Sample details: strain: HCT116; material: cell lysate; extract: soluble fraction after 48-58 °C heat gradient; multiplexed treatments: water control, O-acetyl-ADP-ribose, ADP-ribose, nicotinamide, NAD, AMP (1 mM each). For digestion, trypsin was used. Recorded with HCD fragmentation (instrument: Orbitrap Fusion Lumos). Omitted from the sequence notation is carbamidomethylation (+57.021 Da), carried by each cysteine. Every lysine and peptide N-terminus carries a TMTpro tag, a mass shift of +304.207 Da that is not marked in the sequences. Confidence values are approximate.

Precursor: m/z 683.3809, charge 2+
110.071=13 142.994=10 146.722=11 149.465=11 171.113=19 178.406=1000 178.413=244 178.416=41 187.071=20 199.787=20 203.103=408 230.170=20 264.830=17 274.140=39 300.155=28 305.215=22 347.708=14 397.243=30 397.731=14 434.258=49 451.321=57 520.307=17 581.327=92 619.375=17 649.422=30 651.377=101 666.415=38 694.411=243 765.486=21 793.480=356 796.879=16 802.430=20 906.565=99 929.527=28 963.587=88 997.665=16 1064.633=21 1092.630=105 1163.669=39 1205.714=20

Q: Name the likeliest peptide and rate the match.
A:
#1 EFLVLGEAPS: 99%

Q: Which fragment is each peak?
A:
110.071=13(none) 142.994=10(none) 146.722=11(none) 149.465=11(none) 171.113=19(internal-LG) 178.406=1000(none) 178.413=244(none) 178.416=41(none) 187.071=20(internal-GE) 199.787=20(none) 203.103=408(y2) 230.170=20(none) 264.830=17(none) 274.140=39(y3) 300.155=28(internal-LGE) 305.215=22(tag ion) 347.708=14(none) 397.243=30(none) 397.731=14(none) 434.258=49(b1) 451.321=57(none) 520.307=17(none) 581.327=92(b2) 619.375=17(none) 649.422=30(none) 651.377=101(none) 666.415=38(a3) 694.411=243(b3) 765.486=21(a4) 793.480=356(b4) 796.879=16(none) 802.430=20(none) 906.565=99(b5) 929.527=28(none) 963.587=88(b6) 997.665=16(none) 1064.633=21(a7) 1092.630=105(b7) 1163.669=39(b8) 1205.714=20(none)

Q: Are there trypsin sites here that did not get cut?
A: It has none.

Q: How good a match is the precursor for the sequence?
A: By calculation the m/z is 683.3829, which means an error of -2.9 ppm.